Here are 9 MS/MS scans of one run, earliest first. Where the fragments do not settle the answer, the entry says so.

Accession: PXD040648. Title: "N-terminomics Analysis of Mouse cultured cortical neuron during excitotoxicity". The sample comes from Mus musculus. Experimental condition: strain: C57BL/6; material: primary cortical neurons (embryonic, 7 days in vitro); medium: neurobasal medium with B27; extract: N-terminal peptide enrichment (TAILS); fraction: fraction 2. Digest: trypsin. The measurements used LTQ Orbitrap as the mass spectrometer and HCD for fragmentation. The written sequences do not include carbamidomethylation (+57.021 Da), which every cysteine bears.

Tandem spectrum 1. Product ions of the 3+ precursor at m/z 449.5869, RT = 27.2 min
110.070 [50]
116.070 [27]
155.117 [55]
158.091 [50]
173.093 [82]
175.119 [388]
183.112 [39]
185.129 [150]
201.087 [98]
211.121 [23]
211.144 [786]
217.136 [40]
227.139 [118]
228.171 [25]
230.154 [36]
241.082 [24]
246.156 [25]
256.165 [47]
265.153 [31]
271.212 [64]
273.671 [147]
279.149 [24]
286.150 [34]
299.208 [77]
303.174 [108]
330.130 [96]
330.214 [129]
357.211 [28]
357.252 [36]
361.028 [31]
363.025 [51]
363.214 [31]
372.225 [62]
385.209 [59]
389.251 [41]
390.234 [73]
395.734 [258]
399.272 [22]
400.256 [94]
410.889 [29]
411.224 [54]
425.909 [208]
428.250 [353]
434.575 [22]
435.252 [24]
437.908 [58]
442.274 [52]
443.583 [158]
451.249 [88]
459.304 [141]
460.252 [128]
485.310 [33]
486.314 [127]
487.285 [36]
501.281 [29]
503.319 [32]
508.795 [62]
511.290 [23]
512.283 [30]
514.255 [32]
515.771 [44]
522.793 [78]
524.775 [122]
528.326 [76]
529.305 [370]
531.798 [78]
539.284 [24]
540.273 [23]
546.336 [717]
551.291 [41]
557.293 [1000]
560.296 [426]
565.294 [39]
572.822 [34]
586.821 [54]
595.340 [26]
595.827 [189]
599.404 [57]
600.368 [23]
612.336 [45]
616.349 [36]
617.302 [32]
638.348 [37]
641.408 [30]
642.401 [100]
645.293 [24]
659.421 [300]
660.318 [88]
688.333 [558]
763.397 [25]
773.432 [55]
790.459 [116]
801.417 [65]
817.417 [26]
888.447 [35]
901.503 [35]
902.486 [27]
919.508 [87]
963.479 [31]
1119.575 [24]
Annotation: 175.119 y1, 303.174 y2, 459.304 y3, 230.154 y3^2, 546.336 y4, 273.671 y4^2, 659.421 y5, 330.214 y5^2, 790.459 y6, 395.734 y6^2, 919.508 y7, 460.252 y7^2, 524.775 y8^2, 1119.575 y9, 560.296 y9^2, 425.909 y10^3, 228.171 b2, 299.208 b3, 428.250 b4, 557.293 b5, 279.149 b5^2, 688.333 b6, 801.417 b7, 888.447 b8, 522.793 b9^2, 586.821 b10^2, 158.091 y1-NH3, 286.150 y2-NH3, 442.274 y3-NH3, 528.326 y4-H2O, 529.305 y4-NH3, 641.408 y5-H2O, 642.401 y5-NH3, 773.432 y6-NH3, 901.503 y7-H2O, 902.486 y7-NH3, 451.249 y7-H2O^2, 515.771 y8-H2O^2, 551.291 y9-H2O^2, 211.144 b2-NH3, 411.224 b4-NH3, 539.284 b5-H2O, 540.273 b5-NH3, 271.212 a3, 400.256 a4, 443.583 precursor-H2O^3, 173.093 internal-AE-CO, 201.087 internal-AE, 330.130 internal-AEE, 357.211 internal-K[Dimethyl]AE, 357.252 internal-LSK[Dimethyl], 372.225 internal-SK[Dimethyl]Q, 485.310 internal-LSK[Dimethyl]Q
Likeliest peptide: AK[Dimethyl]AEEMLSK[Dimethyl]QR
Estimated confidence: 0.90
Molecular formula: C57H103N17O18S | Intensity explained: 79% | Neutral mass: 1345.739 Da

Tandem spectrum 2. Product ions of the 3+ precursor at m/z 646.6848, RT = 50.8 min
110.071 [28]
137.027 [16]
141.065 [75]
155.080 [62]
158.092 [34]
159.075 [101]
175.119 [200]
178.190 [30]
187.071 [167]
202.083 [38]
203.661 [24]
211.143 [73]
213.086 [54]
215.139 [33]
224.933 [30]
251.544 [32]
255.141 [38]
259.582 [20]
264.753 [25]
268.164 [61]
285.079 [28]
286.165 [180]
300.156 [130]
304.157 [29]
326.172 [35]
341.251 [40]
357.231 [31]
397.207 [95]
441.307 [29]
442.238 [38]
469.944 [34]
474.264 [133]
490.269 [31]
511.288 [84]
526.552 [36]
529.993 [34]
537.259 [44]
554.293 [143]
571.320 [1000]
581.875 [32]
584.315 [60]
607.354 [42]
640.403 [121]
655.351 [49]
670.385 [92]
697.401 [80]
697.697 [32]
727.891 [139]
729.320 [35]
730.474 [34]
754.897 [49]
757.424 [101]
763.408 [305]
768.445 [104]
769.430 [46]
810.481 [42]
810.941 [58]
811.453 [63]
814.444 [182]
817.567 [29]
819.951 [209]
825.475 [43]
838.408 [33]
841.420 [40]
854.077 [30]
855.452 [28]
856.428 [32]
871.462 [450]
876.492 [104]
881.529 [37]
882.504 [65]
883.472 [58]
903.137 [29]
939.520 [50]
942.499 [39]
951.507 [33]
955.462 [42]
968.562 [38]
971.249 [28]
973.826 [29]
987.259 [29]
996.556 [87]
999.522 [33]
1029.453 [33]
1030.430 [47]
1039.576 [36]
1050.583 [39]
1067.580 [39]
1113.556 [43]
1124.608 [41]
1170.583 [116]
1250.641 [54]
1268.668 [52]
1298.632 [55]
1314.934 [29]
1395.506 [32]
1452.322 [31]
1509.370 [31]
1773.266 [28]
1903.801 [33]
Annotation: 175.119 y1, 304.157 y2, 474.264 y4, 571.320 y5, 286.165 y5^2, 670.385 y6, 757.424 y7, 814.444 y8, 871.462 y9, 942.499 y10, 999.522 y11, 1113.556 y13, 1170.583 y14, 1298.632 y15, 727.891 y16^2, 763.408 y17^2, 819.951 y18^2, 876.492 y19^2, 187.071 b2, 300.156 b3, 640.403 b6, 825.475 b8, 882.504 b9, 939.520 b10, 996.556 b11, 1067.580 b12, 1124.608 b13, 1268.668 b15, 158.092 y1-NH3, 554.293 y5-NH3, 754.897 y17-NH3^2, 810.941 y18-H2O^2, 490.269 b11-NH3^2, 1250.641 b15-H2O, 159.075 a2, 155.080 internal-PG, 202.083 internal-GGS, 268.164 internal-PGI, 397.207 internal-PGIE
Likeliest peptide: GEIIAK[Dimethyl]QGGGGAGGSVPGIER
Estimated confidence: 0.90
Molecular formula: C82H140N26O28 | Intensity explained: 67% | Neutral mass: 1937.033 Da

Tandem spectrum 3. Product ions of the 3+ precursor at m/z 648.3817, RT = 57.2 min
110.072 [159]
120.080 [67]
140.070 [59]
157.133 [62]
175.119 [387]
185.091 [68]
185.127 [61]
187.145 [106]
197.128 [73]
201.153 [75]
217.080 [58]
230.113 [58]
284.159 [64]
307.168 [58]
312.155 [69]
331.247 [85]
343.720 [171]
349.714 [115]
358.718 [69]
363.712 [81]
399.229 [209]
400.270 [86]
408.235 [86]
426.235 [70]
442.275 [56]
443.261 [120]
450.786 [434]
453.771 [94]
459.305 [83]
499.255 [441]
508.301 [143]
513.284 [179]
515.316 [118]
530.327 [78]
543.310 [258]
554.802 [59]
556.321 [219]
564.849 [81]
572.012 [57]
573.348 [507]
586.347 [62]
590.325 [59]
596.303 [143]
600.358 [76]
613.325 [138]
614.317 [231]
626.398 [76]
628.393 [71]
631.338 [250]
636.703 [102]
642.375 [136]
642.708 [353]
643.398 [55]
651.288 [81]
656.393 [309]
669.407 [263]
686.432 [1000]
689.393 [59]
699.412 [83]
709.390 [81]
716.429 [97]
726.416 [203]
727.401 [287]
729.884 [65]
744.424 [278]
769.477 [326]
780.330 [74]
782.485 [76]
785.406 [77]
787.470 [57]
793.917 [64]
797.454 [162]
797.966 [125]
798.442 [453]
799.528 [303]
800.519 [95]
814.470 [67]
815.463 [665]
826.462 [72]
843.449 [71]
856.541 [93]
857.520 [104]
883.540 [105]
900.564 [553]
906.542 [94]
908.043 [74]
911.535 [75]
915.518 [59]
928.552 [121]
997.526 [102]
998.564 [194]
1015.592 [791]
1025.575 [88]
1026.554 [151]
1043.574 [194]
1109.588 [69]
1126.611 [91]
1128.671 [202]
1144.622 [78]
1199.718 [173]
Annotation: 175.119 y1, 331.247 y2, 459.305 y3, 573.348 y4, 686.432 y5, 343.720 y5^2, 799.528 y6, 900.564 y7, 450.786 y7^2, 1015.592 y8, 508.301 y8^2, 1128.671 y9, 564.849 y9^2, 1199.718 y10, 600.358 y10^2, 857.520 y15^2, 572.012 y15^3, 908.043 y16^2, 230.113 b2, 443.261 b4, 631.338 b6, 744.424 b7, 815.463 b8, 408.235 b8^2, 928.552 b9, 1043.574 b10, 1144.622 b11, 442.275 y3-NH3, 556.321 y4-NH3, 669.407 y5-NH3, 782.485 y6-NH3, 883.540 y7-NH3, 998.564 y8-NH3, 426.235 b4-NH3, 613.325 b6-H2O, 614.317 b6-NH3, 307.168 b6-H2O^2, 726.416 b7-H2O, 727.401 b7-NH3, 363.712 b7-H2O^2, 797.454 b8-H2O, 798.442 b8-NH3, 399.229 b8-H2O^2, 911.535 b9-NH3, 1025.575 b10-H2O, 1026.554 b10-NH3, 513.284 b10-H2O^2, 1126.611 b11-H2O, 716.429 a7, 787.470 a8, 642.375 precursor-H2O^3, 642.708 precursor-NH3^3, 157.133 internal-IA-CO, 185.127 internal-IA, 217.080 internal-DT
Likeliest peptide: QTGK[Dimethyl]TSIAIDTIINQK[Dimethyl]R
Estimated confidence: 0.85
Molecular formula: C84H151N25O27 | Intensity explained: 71% | Neutral mass: 1942.123 Da

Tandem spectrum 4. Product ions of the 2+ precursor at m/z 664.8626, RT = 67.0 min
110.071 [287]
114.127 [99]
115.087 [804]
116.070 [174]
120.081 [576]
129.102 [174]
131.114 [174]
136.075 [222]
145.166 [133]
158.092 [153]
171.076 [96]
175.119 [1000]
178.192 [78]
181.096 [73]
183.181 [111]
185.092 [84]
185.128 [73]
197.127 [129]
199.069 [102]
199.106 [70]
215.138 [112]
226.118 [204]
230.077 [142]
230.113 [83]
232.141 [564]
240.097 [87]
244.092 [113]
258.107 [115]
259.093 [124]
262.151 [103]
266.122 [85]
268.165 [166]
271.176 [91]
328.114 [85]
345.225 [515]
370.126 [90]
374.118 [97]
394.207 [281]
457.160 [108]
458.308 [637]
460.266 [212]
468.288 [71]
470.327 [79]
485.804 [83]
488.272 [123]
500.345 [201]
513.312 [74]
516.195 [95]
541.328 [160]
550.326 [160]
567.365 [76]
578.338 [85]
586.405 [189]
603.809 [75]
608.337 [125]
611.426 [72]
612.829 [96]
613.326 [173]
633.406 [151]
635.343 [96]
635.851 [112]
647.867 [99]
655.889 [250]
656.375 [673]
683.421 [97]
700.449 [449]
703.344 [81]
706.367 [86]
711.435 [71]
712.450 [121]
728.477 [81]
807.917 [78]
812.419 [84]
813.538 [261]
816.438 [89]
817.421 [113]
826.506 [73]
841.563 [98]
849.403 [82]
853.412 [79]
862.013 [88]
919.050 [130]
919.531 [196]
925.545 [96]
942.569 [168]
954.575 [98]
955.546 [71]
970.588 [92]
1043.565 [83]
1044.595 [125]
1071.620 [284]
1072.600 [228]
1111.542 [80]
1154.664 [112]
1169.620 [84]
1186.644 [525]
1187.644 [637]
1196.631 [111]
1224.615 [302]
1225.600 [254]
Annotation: none
Likeliest peptide: no reliable match
Neutral mass: 1327.711 Da

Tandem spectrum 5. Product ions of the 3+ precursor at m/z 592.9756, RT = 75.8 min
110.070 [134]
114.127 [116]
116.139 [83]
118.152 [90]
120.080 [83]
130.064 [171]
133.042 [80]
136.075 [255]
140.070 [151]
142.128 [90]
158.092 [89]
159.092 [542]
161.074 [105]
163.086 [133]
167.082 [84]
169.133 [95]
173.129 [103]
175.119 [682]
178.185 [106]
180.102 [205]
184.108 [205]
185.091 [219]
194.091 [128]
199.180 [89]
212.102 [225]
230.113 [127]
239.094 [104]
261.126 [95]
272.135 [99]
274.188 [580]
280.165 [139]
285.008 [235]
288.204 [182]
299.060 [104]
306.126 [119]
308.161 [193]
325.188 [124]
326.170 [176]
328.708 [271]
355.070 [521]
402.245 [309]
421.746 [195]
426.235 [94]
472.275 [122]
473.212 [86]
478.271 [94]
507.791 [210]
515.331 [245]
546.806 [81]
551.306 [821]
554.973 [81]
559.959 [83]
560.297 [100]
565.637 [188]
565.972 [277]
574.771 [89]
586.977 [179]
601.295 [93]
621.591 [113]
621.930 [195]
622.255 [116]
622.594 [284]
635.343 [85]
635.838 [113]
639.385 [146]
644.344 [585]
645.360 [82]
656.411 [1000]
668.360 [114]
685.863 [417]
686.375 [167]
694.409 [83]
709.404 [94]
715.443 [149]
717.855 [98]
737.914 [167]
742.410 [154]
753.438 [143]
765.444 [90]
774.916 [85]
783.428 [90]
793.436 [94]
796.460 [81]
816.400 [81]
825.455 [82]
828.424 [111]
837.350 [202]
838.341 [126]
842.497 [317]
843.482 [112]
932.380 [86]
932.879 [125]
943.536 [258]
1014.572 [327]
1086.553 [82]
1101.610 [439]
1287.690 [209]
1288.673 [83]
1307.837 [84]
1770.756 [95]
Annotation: 175.119 y1, 274.188 y2, 656.411 y5, 328.708 y5^2, 842.497 y6, 421.746 y6^2, 943.536 y7, 472.275 y7^2, 1014.572 y8, 507.791 y8^2, 1101.610 y9, 551.306 y9^2, 1287.690 y10, 644.344 y10^2, 717.855 y11^2, 230.113 b2, 158.092 y1-NH3, 639.385 y5-NH3, 825.455 y6-NH3, 635.343 y10-H2O^2, 635.838 y10-NH3^2, 685.863 y11-CH4SO^2, 212.102 b2-H2O, 325.188 b3-H2O, 326.170 b3-NH3, 426.235 b4-CH4SO, 473.212 b4-NH3, 586.977 precursor-H2O^3, 261.126 internal-LM[Oxidation], 159.092 immonium W
Likeliest peptide: QTLM[Oxidation]WSATWPK[Dimethyl]EVR
Estimated confidence: 0.85
Molecular formula: C81H125N21O22S | Intensity explained: 48% | Neutral mass: 1775.905 Da

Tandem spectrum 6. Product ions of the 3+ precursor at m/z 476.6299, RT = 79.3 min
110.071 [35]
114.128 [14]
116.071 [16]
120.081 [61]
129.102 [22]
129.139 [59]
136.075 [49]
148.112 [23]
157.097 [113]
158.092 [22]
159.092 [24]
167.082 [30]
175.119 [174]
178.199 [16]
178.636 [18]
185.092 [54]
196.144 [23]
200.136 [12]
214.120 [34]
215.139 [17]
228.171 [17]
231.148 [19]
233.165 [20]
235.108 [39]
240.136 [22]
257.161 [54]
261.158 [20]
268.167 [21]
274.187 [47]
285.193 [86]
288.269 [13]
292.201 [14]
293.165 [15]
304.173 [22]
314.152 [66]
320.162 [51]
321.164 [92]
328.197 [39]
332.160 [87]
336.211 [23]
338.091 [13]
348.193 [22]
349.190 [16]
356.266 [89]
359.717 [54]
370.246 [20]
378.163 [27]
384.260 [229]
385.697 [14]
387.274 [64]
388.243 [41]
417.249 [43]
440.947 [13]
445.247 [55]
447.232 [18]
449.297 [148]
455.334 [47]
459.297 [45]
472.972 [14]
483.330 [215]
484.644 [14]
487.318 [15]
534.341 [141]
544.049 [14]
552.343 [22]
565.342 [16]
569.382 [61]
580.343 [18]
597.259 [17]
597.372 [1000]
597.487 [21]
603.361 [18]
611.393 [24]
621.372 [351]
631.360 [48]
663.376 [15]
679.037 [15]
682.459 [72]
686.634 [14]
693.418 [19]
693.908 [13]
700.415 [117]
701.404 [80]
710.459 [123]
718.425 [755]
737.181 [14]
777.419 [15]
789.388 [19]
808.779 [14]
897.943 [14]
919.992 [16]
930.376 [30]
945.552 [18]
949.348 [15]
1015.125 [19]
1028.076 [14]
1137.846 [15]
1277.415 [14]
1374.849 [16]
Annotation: 175.119 y1, 274.187 y2, 387.274 y3, 534.341 y4, 621.372 y5, 718.425 y6, 359.717 y6^2, 945.552 y8, 285.193 b2, 384.260 b3, 483.330 b4, 597.372 b5, 710.459 b6, 158.092 y1-NH3, 257.161 y2-NH3, 370.246 y3-NH3, 603.361 y5-H2O, 700.415 y6-H2O, 701.404 y6-NH3, 268.167 b2-NH3, 233.165 b4-H2O^2, 580.343 b5-NH3, 129.139 a1, 356.266 a3, 455.334 a4, 682.459 a6, 157.097 internal-PS-CO, 167.082 internal-PS-H2O, 185.092 internal-PS, 214.120 internal-VN, 235.108 internal-SF, 261.158 internal-FI, 314.152 internal-PSF-H2O, 332.160 internal-PSF, 348.193 internal-SFI, 445.247 internal-IPSF, 120.081 immonium F
Likeliest peptide: K[Dimethyl]QVVNIPSFIVR
Estimated confidence: 0.70
Neutral mass: 1426.868 Da

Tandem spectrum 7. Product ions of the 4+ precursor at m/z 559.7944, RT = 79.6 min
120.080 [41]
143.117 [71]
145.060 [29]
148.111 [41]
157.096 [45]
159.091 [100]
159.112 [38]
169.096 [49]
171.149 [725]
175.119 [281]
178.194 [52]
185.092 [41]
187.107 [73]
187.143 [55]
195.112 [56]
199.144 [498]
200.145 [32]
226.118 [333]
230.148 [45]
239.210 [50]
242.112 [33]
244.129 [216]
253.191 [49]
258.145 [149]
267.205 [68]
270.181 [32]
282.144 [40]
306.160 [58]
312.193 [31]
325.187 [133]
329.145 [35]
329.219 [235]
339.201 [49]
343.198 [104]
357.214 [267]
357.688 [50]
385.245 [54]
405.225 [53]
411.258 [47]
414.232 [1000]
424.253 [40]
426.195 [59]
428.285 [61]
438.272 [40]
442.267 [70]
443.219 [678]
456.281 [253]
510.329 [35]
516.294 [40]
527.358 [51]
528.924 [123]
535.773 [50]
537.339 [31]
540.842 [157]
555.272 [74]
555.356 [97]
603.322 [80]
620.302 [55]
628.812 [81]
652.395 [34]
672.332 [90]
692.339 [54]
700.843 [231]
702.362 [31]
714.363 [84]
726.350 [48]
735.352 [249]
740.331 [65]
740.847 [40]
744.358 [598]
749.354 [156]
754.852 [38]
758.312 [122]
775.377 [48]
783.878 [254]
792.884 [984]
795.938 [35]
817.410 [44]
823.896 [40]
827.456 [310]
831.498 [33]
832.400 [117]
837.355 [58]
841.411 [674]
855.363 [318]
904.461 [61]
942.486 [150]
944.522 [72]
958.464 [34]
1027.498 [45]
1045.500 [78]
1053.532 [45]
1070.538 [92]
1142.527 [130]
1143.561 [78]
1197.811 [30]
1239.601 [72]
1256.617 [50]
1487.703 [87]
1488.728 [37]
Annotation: 175.119 y1, 306.160 y2, 443.219 y3, 357.688 y5^2, 827.456 y6, 414.232 y6^2, 942.486 y7, 1070.538 y8, 535.773 y8^2, 1256.617 y9, 628.812 y9^2, 672.332 y10^2, 700.843 y11^2, 1487.703 y12, 744.358 y12^2, 792.884 y13^2, 528.924 y13^3, 841.411 y14^2, 199.144 b2, 385.245 b4, 442.267 b5, 555.356 b6, 426.195 y3-NH3, 405.225 y6-H2O^2, 1239.601 y9-NH3, 620.302 y9-NH3^2, 735.352 y12-H2O^2, 783.878 y13-H2O^2, 832.400 y14-H2O^2, 424.253 b5-H2O, 537.339 b6-H2O, 171.149 a2, 527.358 a6, 145.060 internal-SG, 157.096 internal-PS-CO, 159.112 internal-VS-CO, 169.096 internal-VS-H2O, 185.092 internal-PS, 187.107 internal-VS, 195.112 internal-PP, 226.118 internal-VSG-H2O, 242.112 internal-PSG, 244.129 internal-VSG, 258.145 internal-SGL, 282.144 internal-PPS, 329.145 internal-PSGS, 343.198 internal-VVSG, 357.214 internal-VSGL, 159.091 immonium W, 200.145 b2 M+1
Likeliest peptide: VVVSGLPPSGSWQDLK[Dimethyl]DHMR
Estimated confidence: 0.85
Molecular formula: C99H158N28O29S | Intensity explained: 73% | Neutral mass: 2235.148 Da

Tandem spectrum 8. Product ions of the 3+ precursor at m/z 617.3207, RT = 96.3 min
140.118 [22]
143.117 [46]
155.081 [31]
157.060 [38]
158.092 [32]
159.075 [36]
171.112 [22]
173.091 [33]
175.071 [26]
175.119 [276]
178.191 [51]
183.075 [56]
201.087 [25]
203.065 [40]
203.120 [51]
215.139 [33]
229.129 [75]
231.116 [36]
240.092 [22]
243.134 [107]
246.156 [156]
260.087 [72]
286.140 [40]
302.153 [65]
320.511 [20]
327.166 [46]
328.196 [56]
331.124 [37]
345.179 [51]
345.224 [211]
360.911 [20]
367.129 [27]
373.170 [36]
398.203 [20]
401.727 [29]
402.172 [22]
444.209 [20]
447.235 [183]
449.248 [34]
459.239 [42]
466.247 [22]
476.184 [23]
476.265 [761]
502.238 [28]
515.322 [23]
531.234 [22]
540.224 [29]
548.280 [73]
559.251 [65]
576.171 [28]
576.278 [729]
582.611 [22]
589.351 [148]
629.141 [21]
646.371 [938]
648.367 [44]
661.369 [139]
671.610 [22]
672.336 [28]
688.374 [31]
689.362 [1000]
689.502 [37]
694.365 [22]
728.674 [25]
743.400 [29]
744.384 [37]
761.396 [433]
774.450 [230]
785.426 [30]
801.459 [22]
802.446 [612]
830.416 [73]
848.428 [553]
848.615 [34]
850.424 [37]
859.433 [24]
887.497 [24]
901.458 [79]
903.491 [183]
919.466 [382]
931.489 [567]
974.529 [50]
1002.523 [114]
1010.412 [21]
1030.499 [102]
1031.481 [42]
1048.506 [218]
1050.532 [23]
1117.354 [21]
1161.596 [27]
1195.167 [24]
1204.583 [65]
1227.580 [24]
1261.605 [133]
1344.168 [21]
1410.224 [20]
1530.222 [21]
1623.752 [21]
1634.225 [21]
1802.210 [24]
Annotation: 175.119 y1, 246.156 y2, 345.224 y3, 476.265 y4, 589.351 y5, 646.371 y6, 761.396 y7, 848.428 y8, 919.466 y9, 1048.506 y10, 1161.596 y11, 447.235 b3, 576.278 b4, 689.362 b5, 802.446 b6, 401.727 b6^2, 931.489 b7, 466.247 b7^2, 1002.523 b8, 1204.583 b10, 1261.605 b11, 158.092 y1-NH3, 229.129 y2-NH3, 328.196 y3-NH3, 459.239 y4-NH3, 830.416 y8-H2O, 901.458 y9-H2O, 1030.499 y10-H2O, 1031.481 y10-NH3, 559.251 b4-NH3, 672.336 b5-NH3, 785.426 b6-NH3, 548.280 a4, 661.369 a5, 774.450 a6, 903.491 a7, 974.529 a8, 143.117 internal-GI-CO, 159.075 internal-AS, 171.112 internal-GI, 173.091 internal-EA-CO, 175.071 internal-SD-CO, 183.075 internal-EA-H2O, 201.087 internal-EA, 203.065 internal-SD, 203.120 internal-MV-CO, 215.139 internal-EI-CO, 231.116 internal-MV, 243.134 internal-EI, 260.087 internal-SDG, 286.140 internal-DGI, 302.153 internal-GIM, 331.124 internal-ASDG, 373.170 internal-SDGI
Likeliest peptide: R[Dimethyl]FDEILEASDGIMVAR
Estimated confidence: 0.85
Molecular formula: C80H132N22O26S | Intensity explained: 89% | Neutral mass: 1848.940 Da

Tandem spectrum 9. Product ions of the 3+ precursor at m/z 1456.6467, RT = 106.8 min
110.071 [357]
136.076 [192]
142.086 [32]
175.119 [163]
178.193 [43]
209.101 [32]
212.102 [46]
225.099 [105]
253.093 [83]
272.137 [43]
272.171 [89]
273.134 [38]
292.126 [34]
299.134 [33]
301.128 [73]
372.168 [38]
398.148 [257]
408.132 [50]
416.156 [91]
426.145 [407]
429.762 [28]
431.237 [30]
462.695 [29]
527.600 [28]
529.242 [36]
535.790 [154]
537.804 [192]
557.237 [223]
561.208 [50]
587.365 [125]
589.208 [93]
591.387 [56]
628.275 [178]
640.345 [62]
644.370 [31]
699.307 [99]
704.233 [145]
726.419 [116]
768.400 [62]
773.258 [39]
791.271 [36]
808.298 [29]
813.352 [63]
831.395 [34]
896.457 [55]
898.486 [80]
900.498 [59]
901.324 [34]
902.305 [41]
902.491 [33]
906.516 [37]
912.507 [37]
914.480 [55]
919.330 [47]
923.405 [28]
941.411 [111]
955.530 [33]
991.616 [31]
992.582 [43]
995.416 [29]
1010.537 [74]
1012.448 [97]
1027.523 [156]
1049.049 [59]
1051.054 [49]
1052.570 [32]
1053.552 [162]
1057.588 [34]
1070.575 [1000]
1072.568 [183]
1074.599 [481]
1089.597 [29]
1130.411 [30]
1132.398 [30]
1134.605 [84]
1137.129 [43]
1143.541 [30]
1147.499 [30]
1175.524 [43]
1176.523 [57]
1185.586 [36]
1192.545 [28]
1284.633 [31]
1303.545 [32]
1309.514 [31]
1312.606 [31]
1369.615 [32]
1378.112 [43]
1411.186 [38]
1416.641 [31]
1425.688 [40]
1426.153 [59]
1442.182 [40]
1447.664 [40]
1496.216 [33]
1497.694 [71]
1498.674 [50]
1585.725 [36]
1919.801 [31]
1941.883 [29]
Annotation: 175.119 y1, 431.237 y3, 587.365 y4, 902.491 y6, 1070.575 y8, 535.790 y8^2, 898.486 y14^2, 1049.049 y16^2, 1052.570 y8-H2O, 1053.552 y8-NH3, 416.156 internal-DHY, 640.345 internal-PAWEK[Dimethyl], 768.400 internal-PAWEK[Dimethyl]Q, 110.071 immonium H, 136.076 immonium Y
Likeliest peptide: [Dimethyl]-M[Oxidation]DHYDSQQTNDYMQPEEDWDRDLLLDPAWEK[Dimethyl]QQR
Estimated confidence: 0.35
Other contenders: [Dimethyl]-MDHYDSQQTNDYM[Oxidation]QPEEDWDRDLLLDPAWEK[Dimethyl]QQR (confidence 0.05)
These differ only in where the modification sits.
Neutral mass: 4366.918 Da